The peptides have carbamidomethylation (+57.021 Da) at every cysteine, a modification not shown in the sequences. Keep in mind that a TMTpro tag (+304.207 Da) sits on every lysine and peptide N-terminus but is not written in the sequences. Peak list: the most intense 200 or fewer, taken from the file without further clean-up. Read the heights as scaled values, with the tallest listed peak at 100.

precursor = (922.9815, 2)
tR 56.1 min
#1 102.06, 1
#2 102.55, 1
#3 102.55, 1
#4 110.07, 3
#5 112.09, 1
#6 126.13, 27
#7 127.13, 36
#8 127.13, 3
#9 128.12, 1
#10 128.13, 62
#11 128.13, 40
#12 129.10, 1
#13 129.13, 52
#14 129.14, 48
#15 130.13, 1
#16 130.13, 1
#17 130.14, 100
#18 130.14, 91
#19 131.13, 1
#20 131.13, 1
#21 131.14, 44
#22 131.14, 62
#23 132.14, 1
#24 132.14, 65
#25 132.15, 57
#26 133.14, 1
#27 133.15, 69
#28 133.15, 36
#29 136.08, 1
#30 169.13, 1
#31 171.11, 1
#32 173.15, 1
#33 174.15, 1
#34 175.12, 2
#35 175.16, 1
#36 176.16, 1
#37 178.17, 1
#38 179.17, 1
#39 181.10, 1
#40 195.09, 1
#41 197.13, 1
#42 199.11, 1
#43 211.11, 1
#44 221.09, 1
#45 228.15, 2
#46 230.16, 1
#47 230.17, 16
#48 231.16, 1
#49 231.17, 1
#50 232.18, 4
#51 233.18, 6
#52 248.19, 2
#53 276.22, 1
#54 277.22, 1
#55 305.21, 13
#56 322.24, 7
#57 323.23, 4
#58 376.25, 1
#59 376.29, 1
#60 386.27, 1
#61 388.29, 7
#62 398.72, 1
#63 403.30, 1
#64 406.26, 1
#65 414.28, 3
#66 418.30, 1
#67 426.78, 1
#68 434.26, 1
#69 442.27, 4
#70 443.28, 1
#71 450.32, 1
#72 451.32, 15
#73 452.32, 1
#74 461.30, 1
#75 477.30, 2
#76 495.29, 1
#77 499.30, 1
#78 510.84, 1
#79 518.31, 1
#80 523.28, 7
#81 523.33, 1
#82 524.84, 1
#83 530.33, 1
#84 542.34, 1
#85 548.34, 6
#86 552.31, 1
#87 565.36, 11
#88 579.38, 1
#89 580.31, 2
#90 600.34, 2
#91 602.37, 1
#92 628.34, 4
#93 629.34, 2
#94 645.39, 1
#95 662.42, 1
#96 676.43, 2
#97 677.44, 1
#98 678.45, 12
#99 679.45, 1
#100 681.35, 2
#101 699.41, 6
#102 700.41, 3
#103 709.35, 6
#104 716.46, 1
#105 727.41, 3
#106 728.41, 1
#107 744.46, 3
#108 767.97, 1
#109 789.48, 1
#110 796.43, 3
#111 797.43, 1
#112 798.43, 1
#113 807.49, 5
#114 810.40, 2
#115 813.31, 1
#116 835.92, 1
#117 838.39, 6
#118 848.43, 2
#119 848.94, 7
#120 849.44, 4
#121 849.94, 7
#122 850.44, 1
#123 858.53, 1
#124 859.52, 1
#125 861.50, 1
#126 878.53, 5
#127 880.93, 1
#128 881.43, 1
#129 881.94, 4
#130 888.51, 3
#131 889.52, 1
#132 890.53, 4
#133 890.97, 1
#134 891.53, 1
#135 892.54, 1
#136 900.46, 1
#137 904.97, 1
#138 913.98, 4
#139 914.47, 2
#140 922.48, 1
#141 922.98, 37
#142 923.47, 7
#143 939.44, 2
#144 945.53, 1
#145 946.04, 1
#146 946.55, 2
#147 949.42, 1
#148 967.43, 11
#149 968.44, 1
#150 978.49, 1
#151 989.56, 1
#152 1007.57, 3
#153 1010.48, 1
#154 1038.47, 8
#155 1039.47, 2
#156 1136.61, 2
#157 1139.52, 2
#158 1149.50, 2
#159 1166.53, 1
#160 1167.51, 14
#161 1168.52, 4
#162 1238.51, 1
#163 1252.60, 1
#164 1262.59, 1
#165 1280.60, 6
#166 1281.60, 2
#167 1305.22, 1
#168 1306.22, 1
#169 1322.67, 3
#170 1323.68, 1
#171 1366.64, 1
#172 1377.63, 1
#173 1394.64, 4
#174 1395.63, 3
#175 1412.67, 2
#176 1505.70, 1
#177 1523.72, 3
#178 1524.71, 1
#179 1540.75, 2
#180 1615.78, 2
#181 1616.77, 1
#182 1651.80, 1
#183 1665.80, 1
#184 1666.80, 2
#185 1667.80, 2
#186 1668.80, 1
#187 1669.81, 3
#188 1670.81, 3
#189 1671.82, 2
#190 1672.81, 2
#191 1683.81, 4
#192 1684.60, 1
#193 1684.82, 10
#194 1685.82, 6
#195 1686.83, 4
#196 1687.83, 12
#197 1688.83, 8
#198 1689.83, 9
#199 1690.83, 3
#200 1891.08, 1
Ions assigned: 451.32 (y1 +K) | 565.36 (y2 +N) | 678.45 (y3 +L) | 807.49 (y4 +E) | 878.53 (y5 +A) | 1007.57 (y6 +E) | 1136.61 (y7 +E) | 1322.67 (y9 +GE) | 523.28 (b1 +W[Dioxidation]) | 580.31 (b2 +G) | 709.35 (b3 +E) | 838.39 (b4 +E) | 967.43 (b5 +E) | 1038.47 (b6 +A) | 1167.51 (b7 +E) | 1280.60 (b8 +L) | 1394.64 (b9 +N) | 548.34 (y2-NH3) | 789.48 (y4-H2O) | 861.50 (y5-NH3) | 989.56 (y6-H2O) | 949.42 (b5-H2O) | 1149.50 (b7-H2O) | 1262.59 (b8-H2O) | 495.29 (a1) | 552.31 (a2) | 681.35 (a3) | 810.40 (a4) | 939.44 (a5) | 1010.48 (a6) | 1139.52 (a7) | 1252.60 (a8) | 1366.64 (a9) | 913.98 (p-H2O 2+) | 922.98 (p 2+) | 102.06 (imm E) | 305.21 (intact tag) | 126.13 (tag reporter) | 127.13 (tag reporter) | 127.13 (tag reporter) | 128.12 (tag reporter) | 128.13 (tag reporter) | 128.13 (tag reporter) | 129.13 (tag reporter) | 129.14 (tag reporter) | 130.13 (tag reporter) | 130.13 (tag reporter) | 130.14 (tag reporter) | 130.14 (tag reporter) | 131.13 (tag reporter) | 131.13 (tag reporter) | 131.14 (tag reporter) | 131.14 (tag reporter) | 132.14 (tag reporter) | 132.14 (tag reporter) | 132.15 (tag reporter) | 133.14 (tag reporter) | 133.15 (tag reporter) | 133.15 (tag reporter) | 452.32 (y1 M+1) | 679.45 (y3 M+1) | 923.47 (p 2+ M+1) | 968.44 (b5 M+1) | 1039.47 (b6 M+1) | 1168.52 (b7 M+1) | 1281.60 (b8 M+1) | 1323.68 (y9 M+1)
Plausible peptides: {"W[Dioxidation]GEEEAELNK": "90%"}
PTMs: dioxidation on W1
Monoisotopic mass: 1843.9449 Da
Mass error: +1.9 ppm
Matched intensity: 79%
Bonds covered: 9 of 9
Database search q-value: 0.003
Precursor neutral mass: 1843.948 Da

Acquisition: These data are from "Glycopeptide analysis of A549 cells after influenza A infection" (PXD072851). Recorded for this sample: organism: Homo sapiens; influenza A virus; strain: A549; material: cells; fraction: F14. Enzyme used for proteolysis: trypsin. MS/MS fragmentation: HCD.